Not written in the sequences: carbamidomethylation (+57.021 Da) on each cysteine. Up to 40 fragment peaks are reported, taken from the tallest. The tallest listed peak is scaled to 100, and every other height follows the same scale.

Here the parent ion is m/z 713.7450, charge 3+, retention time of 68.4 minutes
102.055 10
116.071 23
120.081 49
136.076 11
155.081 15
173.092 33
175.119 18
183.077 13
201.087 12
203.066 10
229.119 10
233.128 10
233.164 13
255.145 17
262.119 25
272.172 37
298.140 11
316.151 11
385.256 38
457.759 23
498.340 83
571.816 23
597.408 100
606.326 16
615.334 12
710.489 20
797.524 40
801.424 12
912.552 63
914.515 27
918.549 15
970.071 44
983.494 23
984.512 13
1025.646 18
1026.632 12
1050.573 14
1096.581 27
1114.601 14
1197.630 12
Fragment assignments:
175.12 y1 +R
272.17 y2 +P
385.26 y3 +L
498.34 y4 +L
597.41 y5 +V
710.49 y6 +L
797.52 y7 +S
912.55 y8 +D
970.07 y17^2+
201.09 b2 +EA
298.14 b3 +P
255.15 y2-NH3
183.08 b2-H2O
983.49 b9-H2O
1096.58 b10-H2O
102.06 a1
173.09 a2
203.07 internal DS
229.12 internal ID
316.15 internal IDS
136.08 imm(Y)
Proposed sequence: EAPYSRPSLLIDSLVLLPR
How sure: secure
Modified residues: none; Elemental formula: C98H163N25O28; Bond coverage: 10 of 18; Source protein: Laminin subunit beta 2 (LAMB2, A0ABI8ASV9); Organism: Felis catus; Precursor neutral mass: 2138.213 Da; Order taken from the database: E1-A2, Y4-I11

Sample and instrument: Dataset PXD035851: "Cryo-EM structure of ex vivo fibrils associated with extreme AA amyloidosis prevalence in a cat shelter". This sample is of Felis catus origin. The protein sample was treated with trypsin for digestion. The fragmentation method was HCD, and the measurements were made on Q Exactive.